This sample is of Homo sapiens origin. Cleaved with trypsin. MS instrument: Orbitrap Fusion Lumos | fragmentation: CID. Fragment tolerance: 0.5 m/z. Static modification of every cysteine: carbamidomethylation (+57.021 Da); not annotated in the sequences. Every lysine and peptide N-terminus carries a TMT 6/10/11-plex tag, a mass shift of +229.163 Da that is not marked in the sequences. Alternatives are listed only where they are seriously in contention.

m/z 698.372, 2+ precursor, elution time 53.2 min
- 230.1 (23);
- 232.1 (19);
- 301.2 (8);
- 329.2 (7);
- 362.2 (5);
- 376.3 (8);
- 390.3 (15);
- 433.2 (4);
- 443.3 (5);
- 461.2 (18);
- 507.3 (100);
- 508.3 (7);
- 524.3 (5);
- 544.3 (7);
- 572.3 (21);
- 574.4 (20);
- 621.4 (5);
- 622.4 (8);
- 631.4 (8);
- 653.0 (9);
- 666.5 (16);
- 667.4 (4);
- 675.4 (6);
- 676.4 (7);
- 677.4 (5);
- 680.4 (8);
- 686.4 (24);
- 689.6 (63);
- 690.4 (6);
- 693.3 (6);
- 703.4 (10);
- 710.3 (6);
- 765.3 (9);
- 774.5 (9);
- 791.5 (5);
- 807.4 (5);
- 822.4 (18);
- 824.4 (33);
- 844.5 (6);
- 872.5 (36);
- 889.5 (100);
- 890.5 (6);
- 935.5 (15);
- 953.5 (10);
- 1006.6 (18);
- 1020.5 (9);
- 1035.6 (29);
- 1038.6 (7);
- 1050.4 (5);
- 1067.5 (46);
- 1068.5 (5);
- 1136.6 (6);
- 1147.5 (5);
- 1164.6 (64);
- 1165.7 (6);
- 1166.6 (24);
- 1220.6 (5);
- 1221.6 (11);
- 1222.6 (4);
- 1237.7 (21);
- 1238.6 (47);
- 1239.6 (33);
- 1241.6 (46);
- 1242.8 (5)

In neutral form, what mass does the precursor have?
It comes to 1394.729 Da, via (m/z − 1.00728) × 2.

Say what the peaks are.
mz,ion
376.3,y(1) +K
507.3,y(2) +M
622.4,y(3) +D
693.3,y(4) +A
822.4,y(5) +E
935.5,y(6) +I
1006.6,y(7) +A
390.3,b(1) +C
461.2,b(2) +A
574.4,b(3) +I
703.4,b(4) +E
774.5,b(5) +A
889.5,b(6) +D
1020.5,b(7) +M
676.4,y(4)-NH3
443.3,b(2)-H2O
362.2,a(1)
433.2,a(2)
689.6,prec-H2O^2
508.3,y(2)+i
890.5,b(6)+i

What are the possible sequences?
* CAIEADMK, 99%

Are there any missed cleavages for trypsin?
No, none.

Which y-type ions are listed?
y1, y2, y3, y4, y5, y6 and y7.

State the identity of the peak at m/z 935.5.
Assignment for m/z 935.5: y(6), i.e. the last 6 residues (IEADMK), charge 1+.